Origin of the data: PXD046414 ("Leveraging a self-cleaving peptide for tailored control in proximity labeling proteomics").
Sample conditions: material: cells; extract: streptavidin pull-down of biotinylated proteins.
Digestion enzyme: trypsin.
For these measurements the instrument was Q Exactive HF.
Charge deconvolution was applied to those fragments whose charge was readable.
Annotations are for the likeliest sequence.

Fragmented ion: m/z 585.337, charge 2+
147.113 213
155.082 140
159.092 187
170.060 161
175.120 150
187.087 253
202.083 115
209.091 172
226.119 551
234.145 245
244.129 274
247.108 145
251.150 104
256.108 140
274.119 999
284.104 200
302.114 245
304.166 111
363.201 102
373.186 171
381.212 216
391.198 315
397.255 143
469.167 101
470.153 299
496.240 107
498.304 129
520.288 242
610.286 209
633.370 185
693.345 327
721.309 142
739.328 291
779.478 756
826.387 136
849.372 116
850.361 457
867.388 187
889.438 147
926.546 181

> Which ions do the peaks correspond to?
147.113	y(1)
397.255	y(3)
498.304	y(4)
779.478	y(7)
926.546	y(8)
244.129	b(2)
391.198	b(3)
226.119	b(2)-H2O
373.186	b(3)-H2O
363.201	a(3)
520.288	int(PAITH)
633.370	int(PAITHL)

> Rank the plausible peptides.
DKFPAITHLK
Certainty: very high, 99%

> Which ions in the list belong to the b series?
b2 and b3.

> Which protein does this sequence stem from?
Mediator of RNA polymerase II transcription subunit 16 (MED16, Q9Y2X0), residues 275 to 284.

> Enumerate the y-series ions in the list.
y1, y3, y4, y7 and y8.